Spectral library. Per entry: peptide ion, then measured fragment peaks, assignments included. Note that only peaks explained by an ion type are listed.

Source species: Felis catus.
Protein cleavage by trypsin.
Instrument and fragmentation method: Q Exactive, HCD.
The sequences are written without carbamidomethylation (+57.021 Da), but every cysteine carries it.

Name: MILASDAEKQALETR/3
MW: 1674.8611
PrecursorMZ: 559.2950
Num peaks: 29
104.053 16 immonium M
157.134 8 int LA-28
175.119 7 y1
185.129 9 int LA
199.180 4 int IL-28
217.137 100 a2
227.175 3 int IL
245.132 22 b2
274.104 5 int ASD
276.167 18 y2
345.141 3 int ASDA
358.216 2 b3
405.209 5 y3
518.294 4 y4
523.285 5 y9^2+
580.797 5 y10^2+
589.332 10 y5
624.316 17 y11^2+
650.827 3 y12-18^2+
651.326 3 y12-17^2+
659.833 23 y12^2+
700.366 3 y6-17
707.370 4 y13-18^2+
716.375 52 y13^2+
772.920 5 y14^2+
845.486 9 y7
974.528 6 y8
1045.572 4 y9
1247.622 4 y11
Match confidence: 0.99

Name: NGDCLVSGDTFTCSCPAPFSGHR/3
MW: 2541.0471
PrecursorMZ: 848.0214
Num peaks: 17
110.072 9 immonium H
120.081 31 immonium F
133.043 21 immonium C(cam)
172.071 33 b2
175.119 52 y1
274.122 10 int CL
287.098 32 b3
447.129 18 b4
642.259 9 b6-17
700.353 77 y6
868.445 100 y8
942.389 19 y17^2+
942.896 30 y17^2+ isotope
1028.492 16 y9
1115.499 23 y10
1275.520 20 y11
1376.574 20 y12
Match confidence: 0.99